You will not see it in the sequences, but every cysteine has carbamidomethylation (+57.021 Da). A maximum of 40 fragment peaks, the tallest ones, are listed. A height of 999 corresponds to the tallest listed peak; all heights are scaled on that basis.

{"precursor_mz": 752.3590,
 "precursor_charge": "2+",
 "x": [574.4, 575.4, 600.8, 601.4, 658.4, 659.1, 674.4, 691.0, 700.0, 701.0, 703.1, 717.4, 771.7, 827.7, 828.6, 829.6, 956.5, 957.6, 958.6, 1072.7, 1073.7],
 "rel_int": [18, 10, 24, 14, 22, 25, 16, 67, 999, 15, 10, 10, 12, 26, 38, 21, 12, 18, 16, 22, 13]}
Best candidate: RTPTM[+15.9949]PQEEAAEK
Confidence: probable
PTMs: oxidation on M5
Chemical formula: C61H102N18O24S
Error: -0.0 ppm
Explained intensity: 6%
Protein match: Isoform 2 of Cyclin-dependent kinase 12 (CDK12, Q9NYV4-2)
Taxon: Homo sapiens
Precursor neutral mass: 1502.703 Da
Marked peaks: [(658.4, "y6-H2O"), (828.6, "b7"), (829.6, "b7 isotope")]

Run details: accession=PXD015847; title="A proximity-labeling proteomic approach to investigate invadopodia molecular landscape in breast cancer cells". The specimen is from Homo sapiens. Recorded for this sample: strain: MDA-MB-231; material: cells; extract: avidin pulldown of biotinylated proteins. Digestion of the proteins employed trypsin. The peptides were measured on LTQ Orbitrap Velos. Fragment masses are of low resolution, good to about 0.5 m/z.